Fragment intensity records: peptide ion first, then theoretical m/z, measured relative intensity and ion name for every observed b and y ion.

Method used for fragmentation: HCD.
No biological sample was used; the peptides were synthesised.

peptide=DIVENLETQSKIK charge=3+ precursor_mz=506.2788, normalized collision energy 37
<peaks>
147.113,33 y1
229.118,100 b2
260.197,17 y2
388.292,12 y3
473.782,8 y8 2+
475.324,29 y4
530.803,8 y9 2+
595.325,8 y10 2+
603.382,17 y5
644.859,12 y11 2+
704.430,62 y6
833.473,67 y7
946.557,25 y8
1060.600,33 y9
1189.642,8 y10
</peaks>

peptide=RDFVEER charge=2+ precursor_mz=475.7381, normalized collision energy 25
<peaks>
175.119,35 y1
272.135,11 b2
304.162,100 y2
518.272,11 b4
647.315,99 b5
679.341,14 y5
776.357,37 b6
794.368,19 y6
</peaks>

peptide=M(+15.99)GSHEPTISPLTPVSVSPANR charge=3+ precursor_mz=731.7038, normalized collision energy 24
<peaks>
175.119,1 y1
435.195,2 b8 2+
457.252,17 y4
463.756,85 y9 2+
478.711,7 b9 2+
514.280,21 y10 2+
527.237,19 b10 2+
544.284,29 y5
558.198,8 b5
583.779,13 b11 2+
619.349,16 y12 2+
634.303,32 b12 2+
643.352,15 y6
662.865,4 y13 2+
682.829,3 b13 2+
730.384,44 y7
732.364,18 b14 2+
756.298,3 b7
775.880,1 b15 2+
829.453,11 y8
869.382,17 b8
926.505,100 y9
956.414,35 b9
1027.553,12 y10
1140.637,2 y11
1166.551,11 b11
1237.690,3 y12
1267.599,22 b12
</peaks>

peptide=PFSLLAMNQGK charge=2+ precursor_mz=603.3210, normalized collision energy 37
<peaks>
147.113,9 y1
204.134,30 y2
245.128,94 b2
332.160,95 b3
332.193,26 y3
445.245,20 b4
446.236,80 y4
577.276,61 y5
629.366,7 b6
648.313,100 y6
761.397,66 y7
874.482,20 y8
961.514,55 y9
1108.582,21 y10
</peaks>

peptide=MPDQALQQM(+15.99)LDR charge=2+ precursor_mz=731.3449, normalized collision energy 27
<peaks>
175.119,17 y1
229.101,7 b2
290.146,10 y2
344.127,14 b3
403.230,9 y3
472.186,15 b4
543.223,20 b5
550.265,11 y4
559.785,6 y9 2+
617.298,2 y10 2+
656.307,14 b6
665.825,100 y11 2+
678.324,27 y5
784.366,9 b7
806.383,47 y6
912.424,4 b8
919.467,49 y7
990.504,38 y8
1059.460,2 b9
1118.562,21 y9
1233.589,25 y10
1287.571,6 b11
1330.642,9 y11
</peaks>